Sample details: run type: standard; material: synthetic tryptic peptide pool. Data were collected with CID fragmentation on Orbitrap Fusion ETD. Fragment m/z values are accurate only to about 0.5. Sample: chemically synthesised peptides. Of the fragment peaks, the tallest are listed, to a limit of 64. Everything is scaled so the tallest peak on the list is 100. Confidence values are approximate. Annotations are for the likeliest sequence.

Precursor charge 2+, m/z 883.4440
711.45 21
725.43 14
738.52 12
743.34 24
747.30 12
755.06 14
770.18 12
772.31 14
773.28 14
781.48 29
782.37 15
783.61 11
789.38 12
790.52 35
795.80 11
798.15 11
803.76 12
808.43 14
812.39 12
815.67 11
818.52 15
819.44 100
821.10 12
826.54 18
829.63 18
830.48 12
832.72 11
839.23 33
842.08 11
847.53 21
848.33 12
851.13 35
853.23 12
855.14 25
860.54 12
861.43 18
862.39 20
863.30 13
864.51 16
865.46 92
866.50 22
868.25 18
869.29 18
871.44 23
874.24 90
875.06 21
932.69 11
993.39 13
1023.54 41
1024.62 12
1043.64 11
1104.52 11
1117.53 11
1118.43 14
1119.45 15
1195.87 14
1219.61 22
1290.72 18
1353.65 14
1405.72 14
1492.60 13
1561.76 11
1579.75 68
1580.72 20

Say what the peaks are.
y8 at 743.34, y10 +LH at 993.39, y13 +TMQ at 1353.65, b9 at 1023.54, b11 +PV at 1219.61, b12 +A at 1290.72, b13 +D at 1405.72, b15 +SS at 1579.75, b15^2 at 790.52, b16^2 +P at 839.23, y9-18 at 862.39, y11-17 at 1104.52, b15-18 at 1561.76, prec-18^2 at 874.24, y9-18 M+1 at 863.30, b9 M+1 at 1024.62, b15 M+1 at 1580.72

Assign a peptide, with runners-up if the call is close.
LGELTMQLHPVADSSPA
Estimated probability: 0.99

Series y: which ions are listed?
y8, y10 and y13.

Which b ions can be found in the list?
b9, b11, b12, b13, b15 and b16.

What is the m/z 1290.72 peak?
m/z 1290.72: b12, the first 12 residues (LGELTMQLHPVA), charge 1+.